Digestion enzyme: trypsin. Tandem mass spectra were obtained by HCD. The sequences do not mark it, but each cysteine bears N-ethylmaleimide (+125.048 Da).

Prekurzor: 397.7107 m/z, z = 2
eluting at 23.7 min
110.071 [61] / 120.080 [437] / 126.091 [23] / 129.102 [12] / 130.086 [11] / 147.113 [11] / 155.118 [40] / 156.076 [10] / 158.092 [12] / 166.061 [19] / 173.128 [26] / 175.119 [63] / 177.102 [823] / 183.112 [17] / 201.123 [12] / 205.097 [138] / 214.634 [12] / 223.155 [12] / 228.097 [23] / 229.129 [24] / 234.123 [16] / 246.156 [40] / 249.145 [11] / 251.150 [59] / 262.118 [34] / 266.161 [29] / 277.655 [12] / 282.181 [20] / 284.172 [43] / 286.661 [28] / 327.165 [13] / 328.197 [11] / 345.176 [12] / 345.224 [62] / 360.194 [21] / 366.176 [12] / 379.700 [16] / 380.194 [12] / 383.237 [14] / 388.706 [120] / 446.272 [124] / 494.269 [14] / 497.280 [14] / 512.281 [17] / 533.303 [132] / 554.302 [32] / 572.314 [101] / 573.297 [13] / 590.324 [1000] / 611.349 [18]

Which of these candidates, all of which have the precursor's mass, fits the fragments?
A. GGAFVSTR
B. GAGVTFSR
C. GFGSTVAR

Result: C, GFGSTVAR.

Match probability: 0.99
Ion assignments: y1 = 175.119, y2 = 246.156, y3 = 345.224, y4 = 446.272, y5 = 533.303, y6 = 590.324, b2 = 205.097, b3 = 262.118, y1-NH3 = 158.092, y2-NH3 = 229.129, y3-NH3 = 328.197, y4-H2O 2+ = 214.634, y6-H2O = 572.314, y6-NH3 = 573.297, y6-H2O 2+ = 286.661, y7-H2O 2+ = 360.194, a2 = 177.102, a3 = 234.123, precursor-H2O 2+ = 388.706, int TV-CO = 173.128, int TV-H2O = 183.112, int TV = 201.123, int GSTV = 345.176, imm F = 120.080